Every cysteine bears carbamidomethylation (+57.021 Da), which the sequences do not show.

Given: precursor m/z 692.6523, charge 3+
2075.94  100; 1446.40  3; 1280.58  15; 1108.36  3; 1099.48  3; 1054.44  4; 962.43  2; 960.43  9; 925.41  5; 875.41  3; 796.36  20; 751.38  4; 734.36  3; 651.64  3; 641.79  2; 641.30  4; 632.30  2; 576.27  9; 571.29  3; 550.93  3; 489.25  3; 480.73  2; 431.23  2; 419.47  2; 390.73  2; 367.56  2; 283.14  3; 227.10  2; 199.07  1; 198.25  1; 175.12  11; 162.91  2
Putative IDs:
  YFDRVDESSPEYQRER (confidence 90%)
Mods: none | Theoretical neutral mass: 2074.9344 Da | Bond coverage: 6 of 15 | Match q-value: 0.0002 | Observed mass: 2074.935 Da
Labelled peaks:
175.12 → y1+
751.38 → y5+
489.25 → y7++
576.27 → y9++
1280.58 → y10+
550.93 → y13+++
796.36 → b6+
925.41 → b7+
1099.48 → b9+
571.29 → y4-NH3+
734.36 → y5-NH3+
480.73 → y7-NH3++
283.14 → a2+
2075.94 → p+

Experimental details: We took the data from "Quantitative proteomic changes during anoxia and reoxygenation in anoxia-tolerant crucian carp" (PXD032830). Recorded for this sample: organism: Carassius carassius. Enzyme used for proteolysis: trypsin. Tandem mass spectra were obtained on Q Exactive.